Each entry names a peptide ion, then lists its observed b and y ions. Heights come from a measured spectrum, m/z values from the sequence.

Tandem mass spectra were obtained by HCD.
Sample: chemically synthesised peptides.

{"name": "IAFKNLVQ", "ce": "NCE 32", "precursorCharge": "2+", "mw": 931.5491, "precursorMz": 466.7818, "mz_values": [147.076, 185.128, 246.145, 332.197, 393.747, 460.292, 473.272, 574.335, 601.367, 687.419, 748.435, 786.487, 819.472], "intensity_values": [100, 27, 11, 3, 4, 4, 4, 29, 11, 30, 24, 10, 19], "assignment": ["y1", "b2", "y2", "b3", "b7 2+", "b4", "y4", "b5", "y5", "b6", "y6", "b7", "y7"]}

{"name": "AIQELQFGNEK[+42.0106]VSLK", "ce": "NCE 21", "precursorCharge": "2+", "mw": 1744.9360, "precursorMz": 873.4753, "mz_values": [147.113, 185.128, 260.197, 313.187, 347.229, 442.230, 446.297, 555.314, 616.403, 652.864, 683.372, 745.445, 781.415, 830.441, 837.957, 859.488, 887.462, 916.510, 1001.505, 1063.578, 1130.548, 1191.637, 1300.653, 1304.721, 1399.722, 1433.763, 1486.754, 1561.822, 1599.838], "intensity_values": [13, 7, 8, 21, 69, 51, 19, 54, 12, 2, 39, 9, 63, 47, 2, 19, 8, 97, 4, 100, 6, 87, 11, 31, 37, 26, 2, 2, 4], "assignment": ["y1", "b2", "y2", "b3", "y3", "b4", "y4", "b5", "y5", "y11 2+", "b6", "y6", "y13 2+", "b7", "y14 2+", "y7", "b8", "y8", "b9", "y9", "b10", "y10", "b11", "y11", "b12", "y12", "b13", "y13", "b14"]}

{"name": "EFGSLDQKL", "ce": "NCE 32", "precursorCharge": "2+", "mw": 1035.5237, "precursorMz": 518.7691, "mz_values": [132.102, 260.197, 277.118, 308.687, 352.203, 388.255, 454.248, 503.282, 616.366, 703.398, 760.420, 907.488], "intensity_values": [19, 65, 12, 6, 4, 32, 3, 74, 46, 21, 100, 7], "assignment": ["y1", "y2", "b2", "y5 2+", "y6 2+", "y3", "y8 2+", "y4", "y5", "y6", "y7", "y8"]}

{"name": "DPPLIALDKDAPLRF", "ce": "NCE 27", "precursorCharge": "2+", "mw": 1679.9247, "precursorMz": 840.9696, "mz_values": [213.087, 310.140, 423.224, 532.324, 536.308, 603.361, 607.345, 629.861, 718.388, 720.429, 734.930, 758.430, 783.456, 835.456, 846.483, 961.510, 963.551, 1074.594, 1078.578, 1145.631, 1258.715, 1371.799, 1468.852], "intensity_values": [3, 3, 6, 2, 4, 9, 3, 1, 2, 3, 11, 2, 100, 1, 4, 4, 2, 4, 3, 8, 3, 1, 3], "assignment": ["b2", "b3", "b4", "y4", "b5", "y5", "b6", "y11 2+", "y6", "b7", "y13 2+", "b14 2+", "y14 2+", "b8", "y7", "y8", "b9", "y9", "b10", "y10", "y11", "y12", "y13"]}

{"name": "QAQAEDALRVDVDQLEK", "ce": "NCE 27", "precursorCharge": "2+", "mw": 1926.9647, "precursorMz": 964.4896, "mz_values": [276.155, 389.239, 517.298, 731.393, 770.374, 864.942, 891.437, 1197.586, 1285.711, 1411.681], "intensity_values": [67, 33, 100, 67, 33, 67, 33, 67, 33, 100], "assignment": ["y2", "y3", "y4", "y6", "b14 2+", "y15 2+", "b16 2+", "b11", "y11", "b13"]}

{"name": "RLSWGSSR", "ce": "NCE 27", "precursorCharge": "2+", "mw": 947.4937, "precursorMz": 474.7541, "mz_values": [175.119, 270.192, 357.224, 406.204, 543.304, 592.284, 600.325, 679.316, 687.357, 774.389, 792.400], "intensity_values": [100, 17, 17, 8, 25, 17, 33, 58, 42, 58, 100], "assignment": ["y1", "b2", "b3", "y4", "b4", "y5", "b5", "y6", "b6", "b7", "y7"]}

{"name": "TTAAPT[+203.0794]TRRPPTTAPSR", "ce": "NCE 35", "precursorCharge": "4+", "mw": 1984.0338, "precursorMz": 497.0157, "mz_values": [175.119, 203.103, 359.204, 413.725, 531.289, 547.629, 571.308, 580.307, 594.987, 628.669, 632.336, 677.360, 813.926, 826.442], "intensity_values": [2, 7, 1, 2, 1, 18, 22, 6, 100, 31, 5, 1, 1, 5], "assignment": ["y1", "b2", "y3", "y8 2+", "y5", "y13 3+", "y14 3+", "b9 2+", "y15 3+", "y16 3+", "y6", "b11 2+", "b14 2+", "y8"]}

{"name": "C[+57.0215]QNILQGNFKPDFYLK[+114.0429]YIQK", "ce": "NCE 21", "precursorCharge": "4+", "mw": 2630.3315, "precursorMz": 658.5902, "mz_values": [147.113, 275.171, 289.096, 388.255, 397.232, 403.139, 453.774, 516.224, 535.306, 551.319, 602.301, 608.840, 625.665, 629.308, 650.827, 668.351, 694.347, 706.046, 708.340, 714.880, 743.740, 748.702, 757.366, 781.755, 781.875, 786.396, 793.457, 824.441, 829.083, 863.406, 906.541, 909.483, 919.948, 928.431, 937.994, 1002.023, 1075.499], "intensity_values": [55, 27, 27, 17, 24, 13, 46, 70, 18, 76, 11, 29, 10, 44, 6, 24, 34, 51, 43, 13, 8, 10, 20, 29, 89, 30, 100, 12, 59, 77, 44, 15, 32, 18, 75, 46, 12], "assignment": ["y1", "y2", "b2", "y3", "y5 2+", "b3", "y6 2+", "b4", "y7 2+", "y4", "b10 2+", "y8 2+", "y14 3+", "b5", "b11 2+", "y15 3+", "b16 3+", "y16 3+", "b12 2+", "y10 2+", "y17 3+", "b17 3+", "b6", "y18 3+", "b13 2+", "b18 3+", "y5", "y19 3+", "b19 3+", "b14 2+", "y6", "y13 2+", "b15 2+", "b8", "y14 2+", "y15 2+", "b9"]}

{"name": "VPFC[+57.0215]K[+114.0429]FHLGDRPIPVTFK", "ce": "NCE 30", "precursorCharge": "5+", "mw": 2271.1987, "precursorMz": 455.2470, "mz_values": [147.113, 197.128, 198.118, 294.181, 296.179, 377.217, 395.229, 460.598, 479.298, 491.247, 494.297, 523.598, 561.293, 565.322, 590.333, 591.350, 593.643, 621.864, 643.677, 658.316, 690.393, 692.700, 763.928, 801.487, 841.435, 884.996, 889.962], "intensity_values": [100, 20, 2, 59, 4, 3, 61, 14, 14, 6, 8, 7, 64, 59, 19, 32, 25, 62, 61, 6, 37, 54, 36, 6, 14, 12, 13], "assignment": ["y1", "b2", "y3 2+", "y2", "y5 2+", "y10 3+", "y3", "y12 3+", "y8 2+", "b11 3+", "y4", "b12 3+", "b13 3+", "y10 2+", "y14 3+", "y5", "b14 3+", "y11 2+", "y15 3+", "b10 2+", "y12 2+", "y16 3+", "y13 2+", "y7", "b13 2+", "y14 2+", "b14 2+"]}

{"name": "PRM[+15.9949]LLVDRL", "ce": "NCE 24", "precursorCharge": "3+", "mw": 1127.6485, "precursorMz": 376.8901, "mz_values": [132.102, 201.102, 251.653, 254.161, 257.644, 288.203, 308.195, 314.186, 401.197, 403.230, 502.298, 514.281, 516.305, 615.382, 627.365, 728.466], "intensity_values": [1, 6, 5, 3, 23, 7, 2, 9, 8, 30, 100, 42, 6, 15, 13, 1], "assignment": ["y1", "b3 2+", "y4 2+", "b2", "b4 2+", "y2", "y5 2+", "b5 2+", "b3", "y3", "y4", "b4", "y8 2+", "y5", "b5", "y6"]}

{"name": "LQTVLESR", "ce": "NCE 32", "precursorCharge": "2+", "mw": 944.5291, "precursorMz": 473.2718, "mz_values": [175.119, 242.150, 262.151, 343.198, 391.194, 504.278, 603.346, 704.394, 832.452], "intensity_values": [4, 21, 20, 5, 10, 27, 21, 100, 7], "assignment": ["y1", "b2", "y2", "b3", "y3", "y4", "y5", "y6", "y7"]}

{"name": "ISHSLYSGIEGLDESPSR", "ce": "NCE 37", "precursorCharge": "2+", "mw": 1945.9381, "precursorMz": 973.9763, "mz_values": [175.119, 201.123, 338.182, 359.204, 425.214, 446.236, 538.298, 575.278, 690.305, 845.415, 860.411, 989.453, 1159.559, 1246.591, 1409.654, 1522.738, 1609.770], "intensity_values": [39, 14, 54, 30, 61, 75, 13, 94, 12, 11, 60, 36, 66, 100, 89, 36, 56], "assignment": ["y1", "b2", "b3", "y3", "b4", "y4", "b5", "y5", "y6", "b8", "y8", "y9", "y11", "y12", "y13", "y14", "y15"]}